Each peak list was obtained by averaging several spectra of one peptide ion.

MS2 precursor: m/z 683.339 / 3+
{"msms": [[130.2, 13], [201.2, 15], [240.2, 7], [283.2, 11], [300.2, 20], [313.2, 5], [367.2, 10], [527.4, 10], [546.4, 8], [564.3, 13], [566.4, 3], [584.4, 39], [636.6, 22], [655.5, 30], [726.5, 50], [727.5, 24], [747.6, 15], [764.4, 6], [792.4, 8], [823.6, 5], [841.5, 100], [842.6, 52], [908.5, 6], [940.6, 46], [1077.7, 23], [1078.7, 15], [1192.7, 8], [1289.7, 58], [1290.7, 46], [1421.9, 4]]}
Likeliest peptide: WIQEAMPDHVDAAGGPVVR - near certain
Mods: none
Formula: C90H138N26O27S
Cleavages seen: 10 of 18
Fragment matches: b2-NH3 283.2; b2 300.2; y5 527.4; y6-H2O 566.4; y6 584.4; y13-H2O++ 636.6; y7 655.5; y8 726.5; y8 M+1 727.5; y9-H2O 823.6; y9 841.5; y9 M+1 842.6; y10 940.6; y11 1077.7; y11 M+1 1078.7; y12 1192.7; y13 1289.7; y13 M+1 1290.7

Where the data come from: The sample material stems from Zea mays. Fragmentation by HCD. The fragment scans are low resolution (about ±0.5 m/z).